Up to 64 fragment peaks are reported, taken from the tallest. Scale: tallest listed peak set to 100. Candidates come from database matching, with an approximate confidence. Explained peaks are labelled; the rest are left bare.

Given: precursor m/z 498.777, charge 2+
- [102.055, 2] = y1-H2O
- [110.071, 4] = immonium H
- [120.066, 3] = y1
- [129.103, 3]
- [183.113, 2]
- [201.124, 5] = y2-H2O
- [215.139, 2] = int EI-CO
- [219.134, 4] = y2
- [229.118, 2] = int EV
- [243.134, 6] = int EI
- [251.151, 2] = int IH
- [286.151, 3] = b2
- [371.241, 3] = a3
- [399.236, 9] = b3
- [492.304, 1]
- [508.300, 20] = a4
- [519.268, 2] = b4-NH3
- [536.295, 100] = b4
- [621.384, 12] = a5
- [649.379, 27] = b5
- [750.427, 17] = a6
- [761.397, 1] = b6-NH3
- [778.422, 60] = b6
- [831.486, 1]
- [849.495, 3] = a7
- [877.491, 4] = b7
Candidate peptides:
- REIHLEVT	99%
Share of listed intensity explained: 97% | Bond coverage: 6 of 7 | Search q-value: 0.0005 | Protein's organism: Caenorhabditis elegans | Neutral mass: 995.539 Da | Order not fixed by the main ion series: R1-E2

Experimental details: Organism of origin: Caenorhabditis elegans. Meiotic nuclei isolated from young adults; anti-HA immunoprecipitation of SYP-4::HA, SDS-PAGE, in-gel trypsin or chymotrypsin digestion; nanoLC C18 (HSS T3) coupled to Orbitrap Fusion Lumos, positive mode, data-dependent MS/MS; Mascot search with phospho (STY). Sample details: strain: syp-4::ha(ie29); gfp::cosa-1(meIs8); genotype: HA-tagged SYP-4, GFP-tagged COSA-1; material: meiotic nuclei from germline; time: young adult (48 hours after L1); medium: peptone-enriched nematode growth medium with E. coli OP50; treatment: bait: anti-HA antibody (SYP-4::HA); extract: anti-HA immunoprecipitation, in-gel digestion. Proteins were subjected to digestion with chymotrypsin.